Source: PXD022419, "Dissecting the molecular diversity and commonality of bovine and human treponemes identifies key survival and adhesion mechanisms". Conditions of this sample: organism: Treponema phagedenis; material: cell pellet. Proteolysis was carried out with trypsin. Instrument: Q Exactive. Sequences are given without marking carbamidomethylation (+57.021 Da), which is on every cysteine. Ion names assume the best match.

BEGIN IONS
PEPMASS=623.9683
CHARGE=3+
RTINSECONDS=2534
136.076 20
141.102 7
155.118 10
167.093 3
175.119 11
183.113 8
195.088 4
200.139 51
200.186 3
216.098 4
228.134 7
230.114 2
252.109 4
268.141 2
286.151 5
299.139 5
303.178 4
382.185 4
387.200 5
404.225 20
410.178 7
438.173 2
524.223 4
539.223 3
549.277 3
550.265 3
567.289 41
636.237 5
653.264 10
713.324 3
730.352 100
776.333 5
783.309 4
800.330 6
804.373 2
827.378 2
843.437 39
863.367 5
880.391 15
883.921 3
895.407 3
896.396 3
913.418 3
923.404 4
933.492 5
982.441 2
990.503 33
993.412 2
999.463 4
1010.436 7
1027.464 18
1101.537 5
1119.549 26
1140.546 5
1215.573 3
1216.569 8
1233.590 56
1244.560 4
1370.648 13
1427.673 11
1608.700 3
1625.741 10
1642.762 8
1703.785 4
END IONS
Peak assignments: y1 +R (175.119), y2 +Q (303.178), y3 +T (404.225), y4 +Y (567.289), y5 +Y (730.352), y6 +I (843.437), y7 +F (990.503), y8 +E (1119.549), y9 +N (1233.590), y10 +H (1370.648), y11 +G (1427.673), y13 +NT (1642.762), b2 +NI (228.134), b8 (880.391), b9 +F (1027.464), b10 +I (1140.546), y2-NH3 (286.151), y3-NH3 (387.200), y4-H2O (549.277), y4-NH3 (550.265), y5-NH3 (713.324), y8-H2O (1101.537), y9-H2O (1215.573), y9-NH3 (1216.569), y13-NH3 (1625.741), b8-NH3 (863.367), b9-NH3 (1010.436), a2 (200.139), a9 (999.463), int. GH-CO (167.093), int. GH (195.088), int. NT (216.098), int. TQ (230.114), int. HN (252.109), int. NTGH (410.178), int. GHNE (438.173), immonium Y (136.076)
Call: NINTGHNEFIYYTQR
Estimated confidence: 99%
Molecular formula: C83H120N24O26
Calculated mass: 1868.8806 Da
Matched intensity: 83%
Cleavages seen: 12 of 14
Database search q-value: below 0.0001
From protein: Uracil phosphoribosyltransferase (upp, A0A0B7GS01)
Observed mass: 1868.883 Da
Stretches of unproven order: N1-I2, N3-T4